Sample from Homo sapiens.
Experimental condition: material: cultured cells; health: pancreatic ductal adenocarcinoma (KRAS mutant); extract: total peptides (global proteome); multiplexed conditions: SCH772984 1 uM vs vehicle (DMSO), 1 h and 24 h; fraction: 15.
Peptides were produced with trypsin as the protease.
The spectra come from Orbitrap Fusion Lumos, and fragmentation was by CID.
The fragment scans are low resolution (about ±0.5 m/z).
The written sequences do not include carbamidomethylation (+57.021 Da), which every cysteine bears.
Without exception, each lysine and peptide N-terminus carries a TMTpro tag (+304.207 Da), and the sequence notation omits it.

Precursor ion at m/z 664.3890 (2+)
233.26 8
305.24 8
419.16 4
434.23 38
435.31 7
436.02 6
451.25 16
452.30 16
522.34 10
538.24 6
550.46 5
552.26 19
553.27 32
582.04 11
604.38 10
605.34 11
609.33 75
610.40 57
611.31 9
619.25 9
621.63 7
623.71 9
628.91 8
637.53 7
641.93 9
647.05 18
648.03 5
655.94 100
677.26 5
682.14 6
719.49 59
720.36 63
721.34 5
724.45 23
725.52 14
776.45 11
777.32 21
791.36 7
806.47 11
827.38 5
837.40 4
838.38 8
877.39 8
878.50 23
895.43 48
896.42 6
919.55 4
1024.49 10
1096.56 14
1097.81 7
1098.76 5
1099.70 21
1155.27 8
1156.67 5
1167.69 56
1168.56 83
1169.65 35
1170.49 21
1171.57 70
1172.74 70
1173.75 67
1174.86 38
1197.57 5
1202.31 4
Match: EGLDSAK
Match probability: 0.98
Molecular formula: C45[13C]14H100N10[15N]4O19; Monoisotopic mass: 1326.7640 Da; Bonds covered: 6 of 6; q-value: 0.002; Order not shown by the fragments: none
Identified fragments: 451.25 [y1], 522.34 [y2], 609.33 [y3], 724.45 [y4], 837.40 [y5], 419.16 [y5^2], 434.23 [b1], 604.38 [b3], 719.49 [b4], 806.47 [b5], 877.39 [b6], 435.31 [b1+i], 725.52 [y4+i]